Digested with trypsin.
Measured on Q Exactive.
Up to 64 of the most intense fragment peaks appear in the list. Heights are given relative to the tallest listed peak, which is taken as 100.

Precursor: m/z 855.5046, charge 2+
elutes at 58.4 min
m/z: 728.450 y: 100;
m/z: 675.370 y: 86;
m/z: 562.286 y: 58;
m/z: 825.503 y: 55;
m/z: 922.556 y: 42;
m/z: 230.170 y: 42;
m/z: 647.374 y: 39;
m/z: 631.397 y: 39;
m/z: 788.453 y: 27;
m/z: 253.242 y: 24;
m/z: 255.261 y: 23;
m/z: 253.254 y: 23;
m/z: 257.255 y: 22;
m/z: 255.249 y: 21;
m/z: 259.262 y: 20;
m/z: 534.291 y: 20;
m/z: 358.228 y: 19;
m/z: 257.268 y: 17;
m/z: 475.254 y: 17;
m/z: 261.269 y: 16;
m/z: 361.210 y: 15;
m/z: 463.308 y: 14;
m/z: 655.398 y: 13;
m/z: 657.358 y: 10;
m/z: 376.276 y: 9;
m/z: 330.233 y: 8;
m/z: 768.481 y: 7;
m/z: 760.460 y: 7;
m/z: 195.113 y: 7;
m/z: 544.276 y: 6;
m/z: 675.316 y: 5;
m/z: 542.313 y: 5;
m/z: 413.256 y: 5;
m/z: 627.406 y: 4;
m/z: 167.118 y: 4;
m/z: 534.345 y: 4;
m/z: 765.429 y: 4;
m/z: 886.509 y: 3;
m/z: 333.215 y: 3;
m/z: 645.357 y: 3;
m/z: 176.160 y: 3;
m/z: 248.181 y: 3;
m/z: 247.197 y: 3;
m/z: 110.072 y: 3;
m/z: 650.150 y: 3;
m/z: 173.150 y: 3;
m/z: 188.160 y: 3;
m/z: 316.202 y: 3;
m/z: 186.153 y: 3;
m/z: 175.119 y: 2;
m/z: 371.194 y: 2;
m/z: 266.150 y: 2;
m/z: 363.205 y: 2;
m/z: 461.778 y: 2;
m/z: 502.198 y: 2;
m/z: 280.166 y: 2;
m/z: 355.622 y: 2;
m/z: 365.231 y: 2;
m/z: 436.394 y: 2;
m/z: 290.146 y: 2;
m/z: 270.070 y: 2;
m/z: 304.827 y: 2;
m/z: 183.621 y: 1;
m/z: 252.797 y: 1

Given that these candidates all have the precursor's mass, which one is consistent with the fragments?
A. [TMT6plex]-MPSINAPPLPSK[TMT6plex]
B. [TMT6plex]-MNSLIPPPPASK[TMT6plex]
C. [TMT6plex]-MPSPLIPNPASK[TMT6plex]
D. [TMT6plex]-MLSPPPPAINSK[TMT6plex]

B; [TMT6plex]-MNSLIPPPPASK[TMT6plex].

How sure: 99%
Matched peaks: {"y1": 376.276, "y2": 463.308, "y3": 534.345, "y4": 631.397, "y5": 728.450, "y6": 825.503, "y6++": 413.256, "y7": 922.556, "y7++": 461.778, "b1": 361.210, "b2": 475.254, "b3": 562.286, "b4": 675.370, "b5": 788.453, "b3-H2O": 544.276, "b4-H2O": 657.358, "a1": 333.215, "a3": 534.291, "a4": 647.374, "a5": 760.460, "internal PP-CO": 167.118, "internal PP": 195.113, "internal PPA": 266.150, "internal PPPA": 363.205, "whole tag": 230.170}